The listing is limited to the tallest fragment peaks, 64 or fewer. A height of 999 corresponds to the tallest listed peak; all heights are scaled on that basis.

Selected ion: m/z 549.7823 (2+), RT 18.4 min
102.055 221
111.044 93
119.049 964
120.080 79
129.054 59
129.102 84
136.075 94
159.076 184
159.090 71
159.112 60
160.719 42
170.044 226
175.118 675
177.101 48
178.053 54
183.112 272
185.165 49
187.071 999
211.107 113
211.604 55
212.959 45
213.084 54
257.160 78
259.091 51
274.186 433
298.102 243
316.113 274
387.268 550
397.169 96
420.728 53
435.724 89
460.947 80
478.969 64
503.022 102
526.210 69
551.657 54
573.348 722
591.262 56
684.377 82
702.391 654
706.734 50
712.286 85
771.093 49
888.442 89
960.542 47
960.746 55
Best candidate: (pyro)-QVGEEWLVR - 0.99
Chemical formula: C50H75N13O15
Monoisotopic mass: 1097.5506 Da
Intensity explained: 70%
Backbone bonds with an ion: 6 of 8
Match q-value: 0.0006
Protein's organism: Dictyostelium discoideum
Fragment annotation:
175.118 y1
274.186 y2
387.268 y3
573.348 y4
702.391 y5
888.442 y7
211.107 b2
397.169 b4
526.210 b5
712.286 b6
257.160 y2-NH3
684.377 y5-H2O
435.724 y7-H2O^2+
183.112 a2
159.076 GE-CO internal
187.071 GE internal
259.091 EE internal
298.102 GEE-H2O internal
316.113 GEE internal
102.055 imm. E
159.090 imm. W

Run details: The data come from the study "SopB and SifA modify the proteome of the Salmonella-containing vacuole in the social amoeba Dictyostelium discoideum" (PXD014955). Species in the dataset: Dictyostelium discoideum and Salmonella enterica subsp. enterica serovar Typhimurium str. 14028S. The sample was digested using trypsin. Instrument: Q Exactive (fragmentation by HCD).